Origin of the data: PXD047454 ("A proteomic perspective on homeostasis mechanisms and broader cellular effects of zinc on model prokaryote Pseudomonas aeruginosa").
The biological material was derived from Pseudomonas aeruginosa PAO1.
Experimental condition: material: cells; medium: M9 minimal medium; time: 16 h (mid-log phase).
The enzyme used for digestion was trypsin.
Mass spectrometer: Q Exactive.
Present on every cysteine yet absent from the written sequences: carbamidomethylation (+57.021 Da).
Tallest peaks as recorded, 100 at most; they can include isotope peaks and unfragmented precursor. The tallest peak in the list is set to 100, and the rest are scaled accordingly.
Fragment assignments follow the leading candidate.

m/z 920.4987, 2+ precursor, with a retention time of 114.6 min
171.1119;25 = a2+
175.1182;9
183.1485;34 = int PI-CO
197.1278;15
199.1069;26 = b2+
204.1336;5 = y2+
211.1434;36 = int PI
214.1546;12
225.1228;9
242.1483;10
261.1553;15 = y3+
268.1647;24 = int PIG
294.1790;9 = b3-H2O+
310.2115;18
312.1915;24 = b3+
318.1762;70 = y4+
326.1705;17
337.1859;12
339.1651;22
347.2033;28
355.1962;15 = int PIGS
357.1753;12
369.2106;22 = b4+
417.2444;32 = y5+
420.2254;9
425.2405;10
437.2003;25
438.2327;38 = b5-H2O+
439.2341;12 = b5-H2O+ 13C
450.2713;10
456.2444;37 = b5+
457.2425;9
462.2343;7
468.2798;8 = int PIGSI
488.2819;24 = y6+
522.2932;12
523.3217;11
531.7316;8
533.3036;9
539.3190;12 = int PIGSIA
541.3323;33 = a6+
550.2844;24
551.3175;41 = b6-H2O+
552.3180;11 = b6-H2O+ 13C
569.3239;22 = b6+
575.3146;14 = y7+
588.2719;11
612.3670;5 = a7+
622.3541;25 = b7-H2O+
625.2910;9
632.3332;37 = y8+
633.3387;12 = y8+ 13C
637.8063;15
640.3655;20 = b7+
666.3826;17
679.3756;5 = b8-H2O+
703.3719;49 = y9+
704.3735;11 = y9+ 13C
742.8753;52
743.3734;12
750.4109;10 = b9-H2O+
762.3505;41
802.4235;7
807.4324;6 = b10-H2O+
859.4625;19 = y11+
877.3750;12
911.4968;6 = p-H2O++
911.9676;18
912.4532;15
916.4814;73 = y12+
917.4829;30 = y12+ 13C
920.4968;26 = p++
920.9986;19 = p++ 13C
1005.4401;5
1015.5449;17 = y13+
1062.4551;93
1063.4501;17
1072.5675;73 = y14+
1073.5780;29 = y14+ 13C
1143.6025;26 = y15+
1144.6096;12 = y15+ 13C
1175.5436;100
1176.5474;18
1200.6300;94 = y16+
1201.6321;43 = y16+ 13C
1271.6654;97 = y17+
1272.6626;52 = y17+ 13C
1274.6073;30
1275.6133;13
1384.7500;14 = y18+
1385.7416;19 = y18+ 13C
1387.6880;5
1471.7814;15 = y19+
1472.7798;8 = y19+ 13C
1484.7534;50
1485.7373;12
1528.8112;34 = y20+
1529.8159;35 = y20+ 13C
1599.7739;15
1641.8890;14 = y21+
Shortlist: {"TPIGSIAGAGVGGVAGSAVGGGK": "secure"}
Modified residues: none
Backbone bonds with an ion: 19 of 22
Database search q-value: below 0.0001
From protein: Glycine zipper 2TM domain-containing protein (PA1053, Q9I4S1)
Location: 59-81
Protein's organism: Pseudomonas aeruginosa
Stretches of unproven order: T1-P2, G13-V14, G22-K23
Likely interfering peptide: QLDPLVIGQDHYDTAR, 2+, precursor 920.96. Ions: 175.1182 = y1+; 242.1483 = b2+; 347.2033 = y3+; 357.1753 = b3+; 625.2910 = y5+; 666.3826 = b6+; 762.3505 = y6+; 877.3750 = y7+; 1005.4401 = y8+; 1062.4551 = y9+; 1175.5436 = y10+; 1274.6073 = y11+; 1387.6880 = y12+; 1484.7534 = y13+; 1599.7739 = y14+